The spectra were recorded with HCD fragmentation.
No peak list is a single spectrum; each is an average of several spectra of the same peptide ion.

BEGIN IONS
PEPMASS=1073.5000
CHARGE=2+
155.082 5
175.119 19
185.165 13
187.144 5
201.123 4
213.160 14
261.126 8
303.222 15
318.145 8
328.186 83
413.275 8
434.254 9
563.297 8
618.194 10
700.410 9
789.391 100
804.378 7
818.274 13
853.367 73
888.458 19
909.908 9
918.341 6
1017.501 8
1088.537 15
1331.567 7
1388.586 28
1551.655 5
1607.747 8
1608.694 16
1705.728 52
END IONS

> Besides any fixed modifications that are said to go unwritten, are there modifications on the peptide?
Yes. The peptide carries the following: phosphorylation on Y9.

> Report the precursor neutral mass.
Subtract 1.00728 from the m/z and multiply the result by 2: 2144.985 Da.

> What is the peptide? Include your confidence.
LVDLPGYGY[Phospho]AEVPEEMKR, very likely, 95%

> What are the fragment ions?
789.391	y6+
328.186	b3+
853.367	y14++
1705.728	y14+
1388.586	y11+
888.458	y7+
175.119	y1+
1088.537	y9+
213.160	b2+
185.165	a2+
618.194	internal-PGYGY[Phospho]
909.908	y15++
434.254	y3+
1017.501	y8+
318.145	internal-PGY
563.297	y4+
1331.567	y10+
155.082	internal-PG
1551.655	y12+

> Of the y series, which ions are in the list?
y1, y3, y4, y6, y7, y8, y9, y10, y11, y12, y14 and y15.

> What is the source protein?
Probable GTP-binding protein EngB (engB, P0A6P7), residues 76 to 93.